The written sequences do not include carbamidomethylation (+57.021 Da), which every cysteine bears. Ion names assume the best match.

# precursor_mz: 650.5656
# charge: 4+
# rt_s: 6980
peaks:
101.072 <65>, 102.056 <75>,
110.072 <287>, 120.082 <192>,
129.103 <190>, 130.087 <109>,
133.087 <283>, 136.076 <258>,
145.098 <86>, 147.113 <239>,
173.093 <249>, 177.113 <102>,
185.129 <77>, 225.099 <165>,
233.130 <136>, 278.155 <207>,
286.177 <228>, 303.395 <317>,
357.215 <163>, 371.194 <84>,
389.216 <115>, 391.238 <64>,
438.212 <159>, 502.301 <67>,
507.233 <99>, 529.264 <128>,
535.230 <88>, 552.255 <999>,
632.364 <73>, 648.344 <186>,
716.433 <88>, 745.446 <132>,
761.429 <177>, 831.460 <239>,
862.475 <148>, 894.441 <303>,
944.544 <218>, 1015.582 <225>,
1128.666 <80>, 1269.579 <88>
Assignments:
ion	m/z
y1 +K	147.113
y2 +M	278.155
y3 +I	391.238
y5 +EQ	648.344
y6 +L	761.429
y7 +T	862.475
y14^2+	894.441
b2 +HS	225.099
b4 +VN	438.212
b5 +N	552.255
y1-H2O	129.103
y1-NH3	130.087
b5-NH3	535.230
LEQ internal	371.194
imm. Q	101.072
imm. E	102.056
imm. H	110.072
imm. F	120.082
imm. Y	136.076
Call: HSVNNPYSQFRDEYTLEQIMK
Certainty: 0.99
Molecular formula: C114H171N31O37S | Calculated mass: 2598.2173 Da | Explained intensity: 56% | Bonds covered: 10 of 20
Likely also present: TALAIDTIINQK, charge 2, m/z 650.88; its peaks: b2 173.093, b3 286.177, b4 357.215, y3 389.216, y4 502.301, y6 716.433, y7 831.460, y8 944.544, y9 1015.582, y10 1128.666

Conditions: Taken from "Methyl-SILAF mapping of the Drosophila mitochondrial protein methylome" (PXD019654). Taxon: Drosophila melanogaster. The proteins had been digested by trypsin. Fragmentation mode: HCD.